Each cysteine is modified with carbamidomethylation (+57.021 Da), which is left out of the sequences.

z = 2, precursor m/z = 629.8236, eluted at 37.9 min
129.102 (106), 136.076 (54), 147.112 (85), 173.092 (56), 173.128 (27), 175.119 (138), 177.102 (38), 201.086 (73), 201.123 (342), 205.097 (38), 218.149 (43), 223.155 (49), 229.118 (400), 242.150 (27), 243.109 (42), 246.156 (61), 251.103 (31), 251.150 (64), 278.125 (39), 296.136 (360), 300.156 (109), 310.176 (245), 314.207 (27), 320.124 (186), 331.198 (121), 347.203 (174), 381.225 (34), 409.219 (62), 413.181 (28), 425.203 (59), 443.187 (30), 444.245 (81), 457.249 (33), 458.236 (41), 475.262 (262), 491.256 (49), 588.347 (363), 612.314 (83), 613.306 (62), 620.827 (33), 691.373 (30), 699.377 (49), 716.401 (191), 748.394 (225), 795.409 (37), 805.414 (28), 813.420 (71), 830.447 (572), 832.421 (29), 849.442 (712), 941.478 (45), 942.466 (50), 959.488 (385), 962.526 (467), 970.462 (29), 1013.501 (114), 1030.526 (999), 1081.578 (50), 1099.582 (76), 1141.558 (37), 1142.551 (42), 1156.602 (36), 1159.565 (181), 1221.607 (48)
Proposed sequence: VEAENQLQTAR (prob. 0.99)
Modifications: none
Monoisotopic mass: 1257.6313 Da
Matched intensity: 55%
Bonds covered: 10 of 10
From protein: LTD domain-containing protein (g.39351, A0A1B6EN38)
Residues whose order the peaks leave open: none
Fragment assignments: y9 (1030.526), y7 (830.447), b2 (229.118), y8 (959.488), y5 (588.347), a2 (201.123), y4 (475.262), y6 (716.401), y10 (1159.565), y3 (347.203), y1 (175.119), b3 (300.156), int. EA (201.086), y7-NH3 (813.420), y2 (246.156), int. TA (173.092), y8-NH3 (942.466), y6-NH3 (699.377), y8-H2O (941.478), int. NQ (243.109), y10-NH3 (1142.551), y4-NH3 (458.236), y10-H2O (1141.558), y4-H2O (457.249), int. AENQ (443.187), int. QL (242.150)
Probable second peptide in the scan: TGHLTGSIGSTAR [z=2] - b3 (296.136), b4 (409.219), y5 (491.256), y7 (691.373), y8 (748.394), y9 (849.442), y10 (962.526), y11 (1099.582), y12 (1156.602)

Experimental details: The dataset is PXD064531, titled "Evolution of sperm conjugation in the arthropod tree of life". Proteins were proteolysed with trypsin. Data were collected on Orbitrap Fusion Lumos.